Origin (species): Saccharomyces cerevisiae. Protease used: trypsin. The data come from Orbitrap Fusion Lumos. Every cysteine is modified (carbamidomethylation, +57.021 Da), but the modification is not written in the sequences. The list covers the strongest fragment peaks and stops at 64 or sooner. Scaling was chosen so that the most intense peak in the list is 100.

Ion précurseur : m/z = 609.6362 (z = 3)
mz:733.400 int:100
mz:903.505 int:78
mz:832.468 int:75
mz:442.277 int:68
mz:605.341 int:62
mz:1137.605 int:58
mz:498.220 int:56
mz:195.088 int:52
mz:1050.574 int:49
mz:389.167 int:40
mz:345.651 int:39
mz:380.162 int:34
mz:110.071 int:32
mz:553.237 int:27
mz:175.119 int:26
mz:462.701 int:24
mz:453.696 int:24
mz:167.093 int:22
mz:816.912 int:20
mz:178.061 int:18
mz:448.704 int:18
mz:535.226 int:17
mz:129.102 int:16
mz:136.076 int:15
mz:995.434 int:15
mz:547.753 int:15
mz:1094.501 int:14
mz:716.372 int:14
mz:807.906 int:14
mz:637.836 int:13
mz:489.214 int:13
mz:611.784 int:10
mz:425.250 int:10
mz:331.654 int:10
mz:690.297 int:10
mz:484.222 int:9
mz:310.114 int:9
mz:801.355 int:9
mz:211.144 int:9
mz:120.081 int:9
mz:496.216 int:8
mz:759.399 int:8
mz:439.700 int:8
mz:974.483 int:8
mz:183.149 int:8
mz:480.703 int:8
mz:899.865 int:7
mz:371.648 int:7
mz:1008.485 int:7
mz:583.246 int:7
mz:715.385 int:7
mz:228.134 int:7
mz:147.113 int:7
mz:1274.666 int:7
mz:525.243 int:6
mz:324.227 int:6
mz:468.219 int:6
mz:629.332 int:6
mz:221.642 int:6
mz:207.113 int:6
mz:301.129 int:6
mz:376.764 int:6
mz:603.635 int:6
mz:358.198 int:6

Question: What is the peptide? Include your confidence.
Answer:
  GHDGSVHSFAVQYPAVR (prob. 99%)

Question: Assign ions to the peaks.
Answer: Imm-H at 110.071; Imm-F at 120.081; Imm-Y at 136.076; a2+ at 167.093; y1+ at 175.119; b2+ at 195.088; y4++ at 221.642; int. VQ at 228.134; b3+ at 310.114; b7++ at 345.651; b8-H2O++ at 380.162; b8++ at 389.167; y4-NH3+ at 425.250; y4+ at 442.277; b9-H2O++ at 453.696; b9++ at 462.701; b10-H2O++ at 489.214; b10++ at 498.220; a6+ at 525.243; b6-H2O+ at 535.226; b11++ at 547.753; b6+ at 553.237; precursor-H2O+++ at 603.635; y5+ at 605.341; b12++ at 611.784; y11++ at 637.836; b7+ at 690.297; y6-NH3+ at 716.372; y6+ at 733.400; y14++ at 759.399; y15-H2O++ at 807.906; y15++ at 816.912; y7+ at 832.468; y8+ at 903.505; b10+ at 995.434; y9+ at 1050.574; b11+ at 1094.501; y10+ at 1137.605; y11+ at 1274.666

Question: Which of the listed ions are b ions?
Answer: b2, b3, b6, b7, b8, b9, b10, b11 and b12.

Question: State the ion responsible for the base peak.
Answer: The ion y6+ gives the peak at m/z 733.400; it corresponds to the last 6 residues (QYPAVR), charge 1+.

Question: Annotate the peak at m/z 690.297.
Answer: m/z 690.297: b7+, the first 7 residues (GHDGSVH), charge 1+.

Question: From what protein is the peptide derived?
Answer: SAGA complex/NuA4 acetyltransferase complex subunit TRA1 (TRA1, P38811), residues 3395 to 3411.